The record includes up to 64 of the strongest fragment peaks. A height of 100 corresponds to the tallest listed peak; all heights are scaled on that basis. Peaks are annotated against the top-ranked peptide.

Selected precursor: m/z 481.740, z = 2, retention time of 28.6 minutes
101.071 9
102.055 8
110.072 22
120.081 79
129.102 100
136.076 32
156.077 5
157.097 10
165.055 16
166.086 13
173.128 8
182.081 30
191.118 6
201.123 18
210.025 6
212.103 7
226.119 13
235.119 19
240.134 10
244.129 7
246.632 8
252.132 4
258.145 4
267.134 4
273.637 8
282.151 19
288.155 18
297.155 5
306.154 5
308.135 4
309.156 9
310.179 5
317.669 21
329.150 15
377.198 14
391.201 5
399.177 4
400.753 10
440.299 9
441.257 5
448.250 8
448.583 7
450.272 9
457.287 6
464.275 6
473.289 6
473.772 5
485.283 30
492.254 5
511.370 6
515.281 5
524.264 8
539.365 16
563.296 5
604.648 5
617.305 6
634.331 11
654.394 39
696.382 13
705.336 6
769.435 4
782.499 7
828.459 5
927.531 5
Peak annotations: 182.081 -> y1, 329.150 -> y2, 705.336 -> y6, 258.145 -> b2, 492.254 -> b4, 246.632 -> b4^2, 563.296 -> b5, 282.151 -> b5^2, 634.331 -> b6, 317.669 -> b6^2, 391.201 -> b7^2, 240.134 -> b2-H2O, 273.637 -> b5-NH3^2, 617.305 -> b6-NH3, 309.156 -> b6-NH3^2, 306.154 -> internal PHA, 524.264 -> internal PHAAF, 102.055 -> imm(E), 110.072 -> imm(H), 120.081 -> imm(F), 136.076 -> imm(Y)
Hits:
#1 KEPHAAFY [99%]
Modified residues: none
Explained intensity: 39%
Backbone bonds with an ion: 5 of 7
Protein match: Protein kinase C gamma type (PRKCG, P05129)
Taxon: Homo sapiens
Measured neutral mass: 961.465 Da

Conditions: Organism: Homo sapiens. Experimental condition: material: prefrontal cortex, sarkosyl-insoluble filament extract; clinical group: FTLD-TDP type C; extract: sarkosyl-insoluble, chymotrypsin digest; fraction: 2. Enzyme: chymotrypsin. The mass spectrometer used was Q Exactive Plus, with HCD as the fragmentation method.